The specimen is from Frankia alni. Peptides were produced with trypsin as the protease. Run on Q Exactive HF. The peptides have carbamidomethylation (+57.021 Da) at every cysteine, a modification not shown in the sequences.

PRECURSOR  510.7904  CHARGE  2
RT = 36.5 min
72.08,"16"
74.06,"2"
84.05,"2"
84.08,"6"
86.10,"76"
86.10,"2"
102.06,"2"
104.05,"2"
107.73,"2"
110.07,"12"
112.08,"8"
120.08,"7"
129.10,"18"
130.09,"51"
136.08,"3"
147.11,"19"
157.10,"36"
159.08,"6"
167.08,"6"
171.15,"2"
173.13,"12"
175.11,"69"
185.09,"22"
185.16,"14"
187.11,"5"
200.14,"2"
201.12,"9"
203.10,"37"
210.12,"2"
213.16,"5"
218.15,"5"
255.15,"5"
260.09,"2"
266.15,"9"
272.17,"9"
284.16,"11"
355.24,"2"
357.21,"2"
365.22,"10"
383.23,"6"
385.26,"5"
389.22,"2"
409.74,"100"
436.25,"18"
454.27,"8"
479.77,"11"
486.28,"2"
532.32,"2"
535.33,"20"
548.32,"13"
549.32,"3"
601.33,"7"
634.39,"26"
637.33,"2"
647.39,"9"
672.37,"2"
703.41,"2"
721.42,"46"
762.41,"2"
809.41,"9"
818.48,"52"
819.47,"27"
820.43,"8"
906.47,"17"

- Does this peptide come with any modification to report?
  No modification to report.

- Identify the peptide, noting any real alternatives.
  TTPSVVAFAK (0.99)

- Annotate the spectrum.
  {"y1": 147.11, "y2": 218.15, "y3": 365.22, "y4": 436.25, "y5": 535.33, "y6": 634.39, "y7": 721.42, "y8": 818.48, "y8^2+": 409.74, "b2": 203.10, "y1-H2O": 129.10, "y1-NH3": 130.09, "y2-H2O": 200.14, "y2-NH3": 201.12, "b2-H2O": 185.09, "a1": 74.06, "a2": 175.11, "SV internal": 187.11, "PSV-H2O internal": 266.15, "PSV internal": 284.16, "SVVA internal": 357.21, "PSVV internal": 383.23, "VAFA internal": 389.22, "PSVVA internal": 454.27, "PSVVAF internal": 601.33, "immonium V": 72.08, "immonium K-NH3": 84.08, "immonium F": 120.08}
Apparently also in the isolation window: ISGDVYIPR [z=2] - y2 272.17, y3 385.26, y4 548.32, y5 647.39, y8 906.47